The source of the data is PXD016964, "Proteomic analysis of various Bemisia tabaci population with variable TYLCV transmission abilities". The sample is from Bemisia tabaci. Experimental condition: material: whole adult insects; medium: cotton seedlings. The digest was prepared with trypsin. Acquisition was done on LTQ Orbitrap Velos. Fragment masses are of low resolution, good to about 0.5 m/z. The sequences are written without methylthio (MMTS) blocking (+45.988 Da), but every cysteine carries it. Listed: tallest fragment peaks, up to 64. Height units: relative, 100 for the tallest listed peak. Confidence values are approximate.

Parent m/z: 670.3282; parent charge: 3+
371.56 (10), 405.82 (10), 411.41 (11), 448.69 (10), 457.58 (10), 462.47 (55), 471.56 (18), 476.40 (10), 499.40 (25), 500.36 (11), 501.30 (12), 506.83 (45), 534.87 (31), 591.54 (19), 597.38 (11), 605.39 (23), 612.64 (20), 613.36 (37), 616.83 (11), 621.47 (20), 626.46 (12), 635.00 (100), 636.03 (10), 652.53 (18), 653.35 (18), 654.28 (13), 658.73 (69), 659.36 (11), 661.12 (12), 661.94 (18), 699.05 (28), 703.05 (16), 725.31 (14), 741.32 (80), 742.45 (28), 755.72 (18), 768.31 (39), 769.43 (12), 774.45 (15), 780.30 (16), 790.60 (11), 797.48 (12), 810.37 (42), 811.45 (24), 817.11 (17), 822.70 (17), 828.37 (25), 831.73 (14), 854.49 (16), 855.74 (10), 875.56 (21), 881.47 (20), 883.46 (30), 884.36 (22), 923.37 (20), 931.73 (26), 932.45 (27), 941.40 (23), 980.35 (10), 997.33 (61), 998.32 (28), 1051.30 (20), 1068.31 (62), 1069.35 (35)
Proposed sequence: LEQELQSIANDYEEVTK (prob. 99%)
Modified residues: none | Error: -0.5 ppm | Organism: Bemisia tabaci
Annotated peaks:
462.47,b8-H2O++
476.40,y4
499.40,y8++
506.83,b9++
534.87,y9++
591.54,y10++
605.39,y5
613.36,b5
621.47,b11++
635.00,y11++
699.05,y12++
703.05,b12++
741.32,b6
742.45,b6 M+1
768.31,y6
769.43,y6 M+1
810.37,b7-H2O
811.45,b7-H2O M+1
828.37,b7
831.73,b14++
881.47,b15++
883.46,y7
941.40,b8
997.33,y8
998.32,y8 M+1
1068.31,y9
1069.35,y9 M+1